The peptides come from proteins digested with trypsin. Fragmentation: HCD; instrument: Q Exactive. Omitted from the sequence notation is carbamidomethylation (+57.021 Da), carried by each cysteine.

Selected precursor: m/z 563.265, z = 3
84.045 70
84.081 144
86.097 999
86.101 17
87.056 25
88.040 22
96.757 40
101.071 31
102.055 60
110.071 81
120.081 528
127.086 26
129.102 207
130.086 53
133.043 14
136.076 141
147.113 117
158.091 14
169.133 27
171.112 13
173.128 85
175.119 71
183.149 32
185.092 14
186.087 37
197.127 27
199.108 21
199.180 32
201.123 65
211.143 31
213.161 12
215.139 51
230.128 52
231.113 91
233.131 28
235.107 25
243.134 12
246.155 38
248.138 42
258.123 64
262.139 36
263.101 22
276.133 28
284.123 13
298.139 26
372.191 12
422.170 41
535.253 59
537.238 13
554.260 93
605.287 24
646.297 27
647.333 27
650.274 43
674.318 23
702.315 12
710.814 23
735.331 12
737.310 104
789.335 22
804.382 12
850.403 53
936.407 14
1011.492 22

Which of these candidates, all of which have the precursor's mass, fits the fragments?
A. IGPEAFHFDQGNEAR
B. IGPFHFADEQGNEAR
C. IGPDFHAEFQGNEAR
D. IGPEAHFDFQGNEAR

Which one? A, IGPEAFHFDQGNEAR. Number of matched b and y ions: 9 for A, 5 for B, 5 for C and 7 for D.

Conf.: 99%
Fragment matches:
immonium E-H2O: 84.045
immonium L/I: 86.097
immonium N: 87.056
immonium D: 88.040
immonium Q: 101.071
immonium E: 102.055
immonium H: 110.071
immonium F: 120.081
y1-NH3: 158.091
b2: 171.112
y1: 175.119
int QG: 186.087
int FD-CO: 235.107
y2: 246.155
int FD: 263.101
int GPE: 284.123
int PEA: 298.139
y9++: 537.238
y11++: 646.297
y6: 674.318
y12++: 710.814
y7: 789.335
y8: 936.407